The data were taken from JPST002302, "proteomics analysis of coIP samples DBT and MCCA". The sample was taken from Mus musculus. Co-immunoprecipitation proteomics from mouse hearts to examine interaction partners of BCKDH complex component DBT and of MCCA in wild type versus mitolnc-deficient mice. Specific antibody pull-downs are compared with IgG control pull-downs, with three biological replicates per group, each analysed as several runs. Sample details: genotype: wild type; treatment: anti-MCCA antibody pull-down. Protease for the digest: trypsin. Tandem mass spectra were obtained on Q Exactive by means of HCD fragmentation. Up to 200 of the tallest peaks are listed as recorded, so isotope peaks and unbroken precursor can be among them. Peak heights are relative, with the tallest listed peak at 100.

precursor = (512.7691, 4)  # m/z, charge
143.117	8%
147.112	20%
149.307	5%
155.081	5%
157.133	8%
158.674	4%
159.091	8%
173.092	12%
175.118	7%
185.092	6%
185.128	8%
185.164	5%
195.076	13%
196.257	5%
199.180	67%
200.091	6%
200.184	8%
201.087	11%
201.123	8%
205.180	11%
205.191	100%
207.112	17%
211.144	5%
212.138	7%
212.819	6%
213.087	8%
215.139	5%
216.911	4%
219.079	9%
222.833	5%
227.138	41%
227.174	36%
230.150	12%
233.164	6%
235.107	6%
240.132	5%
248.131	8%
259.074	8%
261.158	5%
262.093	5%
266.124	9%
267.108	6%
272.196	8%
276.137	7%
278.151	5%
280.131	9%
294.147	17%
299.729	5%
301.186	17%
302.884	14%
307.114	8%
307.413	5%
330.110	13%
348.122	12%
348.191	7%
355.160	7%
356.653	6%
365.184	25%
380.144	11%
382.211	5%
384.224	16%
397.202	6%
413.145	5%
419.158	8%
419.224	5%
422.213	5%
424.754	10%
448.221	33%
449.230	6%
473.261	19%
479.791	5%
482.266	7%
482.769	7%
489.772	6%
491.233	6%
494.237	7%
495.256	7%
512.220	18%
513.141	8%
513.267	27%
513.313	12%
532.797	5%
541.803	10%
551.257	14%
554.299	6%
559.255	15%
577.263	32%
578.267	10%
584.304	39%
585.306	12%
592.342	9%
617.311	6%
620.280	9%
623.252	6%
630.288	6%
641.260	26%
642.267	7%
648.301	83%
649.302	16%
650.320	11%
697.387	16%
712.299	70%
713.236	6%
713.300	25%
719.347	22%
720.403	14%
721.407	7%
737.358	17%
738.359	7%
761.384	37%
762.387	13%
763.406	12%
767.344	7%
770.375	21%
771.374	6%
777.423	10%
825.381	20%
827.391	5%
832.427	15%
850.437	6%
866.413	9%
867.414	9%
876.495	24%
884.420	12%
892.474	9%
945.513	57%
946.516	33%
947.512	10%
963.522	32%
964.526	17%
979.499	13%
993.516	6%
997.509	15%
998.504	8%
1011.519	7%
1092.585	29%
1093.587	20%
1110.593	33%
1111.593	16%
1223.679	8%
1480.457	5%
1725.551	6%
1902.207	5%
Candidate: LLVEHQGVSFLLAEM[Oxidation]AM[Oxidation]K, 99%
PTMs: oxidation on M15 and oxidation on M17
Molecular formula: C91H150N22O27S2
Calculated monoisotopic mass: 2047.0482 Da
Error: -0.5 ppm
Intensity explained: 50%
Bond coverage: 13 of 17
Species: Mus musculus
Order not fixed by the main ion series: V3-H5, E14-M15
Peak assignments:
| m/z | ion |
|---|---|
| 648.301 | y6-CH4SO |
| 712.299 | y6 |
| 199.180 | a2 |
| 945.513 | b9-H2O |
| 761.384 | y7-CH4SO |
| 227.174 | b2 |
| 946.516 | b9-H2O isotope |
| 1110.593 | b10 |
| 448.221 | y4-CH4SO |
| 577.263 | y5-CH4SO |
| 963.522 | b9 |
| 1092.585 | b10-H2O |
| 641.260 | y5 |
| 713.300 | y6 isotope |
| 365.184 | y3 |
| 876.495 | b8 |
| 147.112 | y1 |
| 825.381 | y7 |
| 1093.587 | b10-H2O isotope |
| 473.261 | b9-H2O 2+ |
| 964.526 | b9 isotope |
| 301.186 | y3-CH4SO |
| 294.147 | y2 |
| 649.302 | y6-CH4SO isotope |
| 1111.593 | b10 isotope |
| 720.403 | b6 |
| 762.387 | y7-CH4SO isotope |
| 330.110 | int AEM[Oxidation]-H2O |
| 230.150 | y2-CH4SO |
| 348.122 | int AEM[Oxidation] |
| 578.267 | y5-CH4SO isotope |
| 947.512 | b9-H2O 2nd isotope |
| 777.423 | b7 |
| 592.342 | b5 |
| 1223.679 | b11 |
| 419.158 | int AEM[Oxidation]A |
| 200.184 | a2 isotope |
| 494.237 | int VEHQ |
| 482.266 | b9 2+ |
| 482.769 | b9 2+ isotope |
| 348.191 | int SFL |
| 642.267 | y5 isotope |
| 276.137 | y2-H2O |
| 721.407 | b6 isotope |
| 356.653 | y6 2+ |
| 623.252 | y5-H2O |
| 422.213 | int HQGV |